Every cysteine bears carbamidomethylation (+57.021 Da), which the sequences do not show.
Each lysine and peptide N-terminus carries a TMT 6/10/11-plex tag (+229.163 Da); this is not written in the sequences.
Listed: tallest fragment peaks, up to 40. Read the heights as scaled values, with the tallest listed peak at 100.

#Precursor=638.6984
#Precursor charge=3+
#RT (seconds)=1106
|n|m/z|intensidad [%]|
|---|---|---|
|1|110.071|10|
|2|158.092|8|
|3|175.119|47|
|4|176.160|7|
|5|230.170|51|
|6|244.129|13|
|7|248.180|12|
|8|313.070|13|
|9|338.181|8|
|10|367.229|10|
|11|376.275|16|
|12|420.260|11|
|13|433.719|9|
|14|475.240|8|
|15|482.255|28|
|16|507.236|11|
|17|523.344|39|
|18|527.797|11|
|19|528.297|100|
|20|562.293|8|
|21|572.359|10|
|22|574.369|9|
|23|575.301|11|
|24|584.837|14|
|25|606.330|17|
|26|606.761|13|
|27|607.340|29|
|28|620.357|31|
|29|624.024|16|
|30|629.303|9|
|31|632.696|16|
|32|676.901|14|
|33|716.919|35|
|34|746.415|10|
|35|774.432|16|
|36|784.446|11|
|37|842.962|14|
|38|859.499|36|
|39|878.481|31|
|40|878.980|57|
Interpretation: HDKTDIAITNATR
Match confidence: very high
Alternative assignments: none in contention
Chemical formula: C76[13C]8H142N22[15N]2O26; Calculated monoisotopic mass: 1913.0736 Da; Intensity explained: 56%; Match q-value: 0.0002; Precursor neutral mass: 1913.073 Da
What each peak is:
175.119	y1
562.293	y5
746.415	y7
859.499	y8
716.919	y11++
774.432	y12++
367.229	b1
482.255	b2
420.260	b3++
528.297	b5++
584.837	b6++
620.357	b7++
676.901	b8++
784.446	b10++
158.092	y1-NH3
632.696	precursor-H2O+++
110.071	immonium H
230.170	whole tag

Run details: The sample analysed here came from Oceanidesulfovibrio marinus. Experimental condition: run type: fraction series; strain: CS1; material: cells. The sample was digested using trypsin. Precursors were fragmented using HCD; instrument: Q Exactive Plus.